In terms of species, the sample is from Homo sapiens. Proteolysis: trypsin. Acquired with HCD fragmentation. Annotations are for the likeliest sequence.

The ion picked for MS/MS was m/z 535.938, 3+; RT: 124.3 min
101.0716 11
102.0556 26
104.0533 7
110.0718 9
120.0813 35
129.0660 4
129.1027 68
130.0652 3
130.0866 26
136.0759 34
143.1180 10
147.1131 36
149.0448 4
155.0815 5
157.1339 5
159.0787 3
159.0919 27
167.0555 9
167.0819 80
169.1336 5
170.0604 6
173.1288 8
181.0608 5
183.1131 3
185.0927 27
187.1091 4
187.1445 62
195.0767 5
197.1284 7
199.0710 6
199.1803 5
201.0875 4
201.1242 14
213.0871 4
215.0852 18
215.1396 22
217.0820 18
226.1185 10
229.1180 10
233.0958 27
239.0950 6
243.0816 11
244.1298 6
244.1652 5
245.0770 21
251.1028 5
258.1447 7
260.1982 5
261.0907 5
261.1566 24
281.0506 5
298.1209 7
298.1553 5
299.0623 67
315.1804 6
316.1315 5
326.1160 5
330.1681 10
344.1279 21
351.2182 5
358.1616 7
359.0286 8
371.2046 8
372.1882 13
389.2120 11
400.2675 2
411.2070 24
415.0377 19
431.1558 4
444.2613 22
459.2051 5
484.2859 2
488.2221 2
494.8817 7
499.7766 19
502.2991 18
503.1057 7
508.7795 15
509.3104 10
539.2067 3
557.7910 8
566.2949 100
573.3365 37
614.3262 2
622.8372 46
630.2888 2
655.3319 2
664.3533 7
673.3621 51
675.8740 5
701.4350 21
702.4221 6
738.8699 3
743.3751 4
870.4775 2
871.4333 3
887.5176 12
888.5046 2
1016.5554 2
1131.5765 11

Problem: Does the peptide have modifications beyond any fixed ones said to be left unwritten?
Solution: No, none to report.

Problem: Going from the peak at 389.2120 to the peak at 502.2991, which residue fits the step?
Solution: The interval measures 113.0871 and matches leucine or isoleucine (L/I), residue mass 113.0841.

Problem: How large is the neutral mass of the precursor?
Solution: Neutral mass = 3 × (m/z − 1.00728) = 1604.792 Da.

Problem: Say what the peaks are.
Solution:
- y1 +K, 147.11
- y2 +N, 261.16
- y3 +Q, 389.21
- y4 +I, 502.30
- y5 +A, 573.34
- y6 +K, 701.44
- y6(2+), 351.22
- y7 +W, 887.52
- y7(2+), 444.26
- y8 +E, 1016.56
- y8(2+), 508.78
- y9 +D, 1131.58
- y9(2+), 566.29
- y10(2+) +L, 622.84
- y11(2+) +T, 673.36
- y12(2+) +M, 738.87
- b2 +EM, 261.09
- y1-H2O, 129.10
- y1-NH3, 130.09
- y2-NH3, 244.13
- y3-H2O, 371.20
- y3-NH3, 372.19
- y4-H2O, 484.29
- y7-NH3, 870.48
- y8-H2O(2+), 499.78
- y10-NH3(2+), 614.33
- y11-H2O(2+), 664.35
- b2-H2O, 243.08
- b3-H2O, 344.13
- a1, 102.06
- a2, 233.10
- TL-CO internal, 187.14
- TL-H2O internal, 197.13
- LD-CO internal, 201.12
- TL internal, 215.14
- DE-CO internal, 217.08
- LD internal, 229.12
- DE internal, 245.08
- EW-H2O internal, 298.12
- WK internal, 315.18
- EW internal, 316.13
- TLD internal, 330.17
- LDE internal, 358.16
- DEW internal, 431.16
- Imm-Q, 101.07
- Imm-M, 104.05
- Imm-W, 159.09

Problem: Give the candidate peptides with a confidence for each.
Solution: EMTLDEWKAIQNK
Estimated probability: 99%

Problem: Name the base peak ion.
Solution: It is y9(2+) at m/z 566.2949: the last 9 residues (DEWKAIQNK), charge 2+.

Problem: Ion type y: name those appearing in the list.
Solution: y1, y2, y3, y4, y5, y6, y7, y8, y9, y10, y11 and y12.

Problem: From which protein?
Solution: SERPINE1 mRNA-binding protein 1 (SERBP1, Q8NC51), residues 287 to 299.